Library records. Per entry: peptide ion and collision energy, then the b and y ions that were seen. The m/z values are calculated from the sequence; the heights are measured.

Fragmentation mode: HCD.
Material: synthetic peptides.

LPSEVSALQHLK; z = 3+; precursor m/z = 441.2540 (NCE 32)
1111.61;26 "y10"
1062.56;1 "b10"
1024.58;16 "y9"
895.54;36 "y8"
796.47;100 "y7"
709.44;39 "y6"
684.36;9 "b7"
638.40;52 "y5"
613.32;4 "b6"
604.84;31 "y11(2+)"
556.31;24 "y10(2+)"
531.78;4 "b10(2+)"
525.31;46 "y4"
512.79;6 "y9(2+)"
448.27;14 "y8(2+)"
427.22;15 "b4"
398.74;14 "y7(2+)"
397.26;58 "y3"
355.22;8 "y6(2+)"
319.70;16 "y5(2+)"
298.18;2 "b3"
263.16;2 "y4(2+)"
260.20;26 "y2"
211.14;15 "b2"
147.11;23 "y1"

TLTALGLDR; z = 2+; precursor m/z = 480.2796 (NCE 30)
858.50;1 "y8"
745.42;100 "y7"
644.37;28 "y6"
573.34;35 "y5"
460.25;43 "y4"
403.23;3 "y3"
387.22;4 "b4"
373.21;1 "y7(2+)"
316.19;6 "b3"
290.15;3 "y2"
287.17;2 "y5(2+)"
215.14;30 "b2"
175.12;11 "y1"

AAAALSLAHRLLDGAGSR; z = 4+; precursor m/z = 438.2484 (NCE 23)
768.93;4 "y15(2+)"
733.42;12 "y14(2+)"
676.87;30 "y13(2+)"
675.34;1 "y7"
633.36;11 "y12(2+)"
576.82;18 "y11(2+)"
562.26;4 "y6"
560.32;26 "y17(3+)"
541.30;11 "y10(2+)"
536.64;100 "y16(3+)"
512.96;28 "y15(3+)"
489.28;24 "y14(3+)"
472.77;3 "y9(2+)"
451.58;10 "y13(3+)"
447.23;5 "y5"
422.57;2 "y12(3+)"
214.12;5 "b3"
143.08;23 "b2"

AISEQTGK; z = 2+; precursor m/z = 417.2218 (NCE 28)
762.40;2 "y7"
649.32;100 "y6"
562.28;4 "y5"
433.24;6 "y4"
381.70;1 "y7(2+)"
305.18;10 "y3"
204.13;4 "y2"
185.13;15 "b2"
147.11;7 "y1"

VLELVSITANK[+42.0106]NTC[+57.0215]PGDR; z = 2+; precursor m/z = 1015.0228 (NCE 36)
1574.76;18 "y14"
1475.69;68 "y13"
1388.66;24 "y12"
1275.57;86 "y11"
1174.53;41 "y10"
1103.49;34 "y9"
989.45;18 "y8"
819.34;18 "y7"
705.30;18 "y6"
604.25;23 "y5"
455.29;27 "b4"
444.22;68 "y4"
342.20;100 "b3"
213.16;92 "b2"
175.12;46 "y1"